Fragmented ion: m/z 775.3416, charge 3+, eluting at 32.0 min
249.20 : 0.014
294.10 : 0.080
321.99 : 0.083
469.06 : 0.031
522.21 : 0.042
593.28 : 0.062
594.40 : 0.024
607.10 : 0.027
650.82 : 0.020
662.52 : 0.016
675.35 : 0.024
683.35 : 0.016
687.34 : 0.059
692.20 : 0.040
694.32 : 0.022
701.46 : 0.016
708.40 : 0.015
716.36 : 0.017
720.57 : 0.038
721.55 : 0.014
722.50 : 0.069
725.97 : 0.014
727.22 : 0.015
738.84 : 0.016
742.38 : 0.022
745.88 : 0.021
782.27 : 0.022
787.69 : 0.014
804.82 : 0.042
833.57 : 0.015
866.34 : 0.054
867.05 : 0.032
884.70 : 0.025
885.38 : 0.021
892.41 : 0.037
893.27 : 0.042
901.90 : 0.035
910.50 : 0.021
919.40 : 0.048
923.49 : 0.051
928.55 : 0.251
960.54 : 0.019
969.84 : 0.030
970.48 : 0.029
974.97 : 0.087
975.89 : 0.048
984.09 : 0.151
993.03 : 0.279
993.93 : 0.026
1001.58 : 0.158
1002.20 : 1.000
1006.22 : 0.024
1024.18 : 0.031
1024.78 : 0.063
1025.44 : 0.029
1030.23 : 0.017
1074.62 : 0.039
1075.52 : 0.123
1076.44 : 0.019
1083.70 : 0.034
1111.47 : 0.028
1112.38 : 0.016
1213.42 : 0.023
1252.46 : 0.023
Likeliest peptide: (+57.02)-TYFSC(+57.02)TSAHTSTGDGTAM(+15.99)VTR
Estimated confidence: 0.80
Other candidates: something else - 0.20
Measured neutral mass: 2323.003 Da
Ion assignments:
249.20 : 0.014 (unknown)
294.10 : 0.080 (a2)
321.99 : 0.083 (b2)
469.06 : 0.031 (b3)
522.21 : 0.042 (y4)
593.28 : 0.062 (y5)
594.40 : 0.024 (y5 iso1)
607.10 : 0.027 (unknown)
650.82 : 0.020 (b11(2+))
662.52 : 0.016 (unknown)
675.35 : 0.024 (y13(2+))
683.35 : 0.016 (unknown)
687.34 : 0.059 (unknown)
692.20 : 0.040 (unknown)
694.32 : 0.022 (y6)
701.46 : 0.016 (unknown)
708.40 : 0.015 (unknown)
716.36 : 0.017 (unknown)
720.57 : 0.038 (unknown)
721.55 : 0.014 (unknown)
722.50 : 0.069 (unknown)
725.97 : 0.014 (unknown)
727.22 : 0.015 (unknown)
738.84 : 0.016 (unknown)
742.38 : 0.022 (unknown)
745.88 : 0.021 (unknown)
782.27 : 0.022 (unknown)
787.69 : 0.014 (unknown)
804.82 : 0.042 (y16(2+))
833.57 : 0.015 (unknown)
866.34 : 0.054 (unknown)
867.05 : 0.032 (unknown)
884.70 : 0.025 (unknown)
885.38 : 0.021 (unknown)
892.41 : 0.037 (unknown)
893.27 : 0.042 (unknown)
901.90 : 0.035 (b17(2+))
910.50 : 0.021 (unknown)
919.40 : 0.048 (unknown)
923.49 : 0.051 (y9)
928.55 : 0.251 (y18(2+))
960.54 : 0.019 (unknown)
969.84 : 0.030 (unknown)
970.48 : 0.029 (unknown)
974.97 : 0.087 (unknown)
975.89 : 0.048 (unknown)
984.09 : 0.151 (unknown)
993.03 : 0.279 (y19-H2O(2+))
993.93 : 0.026 (unknown)
1001.58 : 0.158 (unknown)
1002.20 : 1.000 (y19(2+))
1006.22 : 0.024 (unknown)
1024.18 : 0.031 (unknown)
1024.78 : 0.063 (b19(2+))
1025.44 : 0.029 (unknown)
1030.23 : 0.017 (unknown)
1074.62 : 0.039 (unknown)
1075.52 : 0.123 (b20(2+))
1076.44 : 0.019 (unknown)
1083.70 : 0.034 (y20(2+))
1111.47 : 0.028 (y11)
1112.38 : 0.016 (unknown)
1213.42 : 0.023 (b10)
1252.46 : 0.023 (unknown)

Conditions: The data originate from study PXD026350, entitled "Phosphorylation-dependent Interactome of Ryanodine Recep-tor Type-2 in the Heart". Taxon: Mus musculus. Recorded for this sample: material: heart ventricle lysate. Proteolysis was carried out with trypsin. Spectra from LTQ Orbitrap Discovery, fragmentation method CID. Fragments were measured at unit resolution, so match them within 0.5 m/z.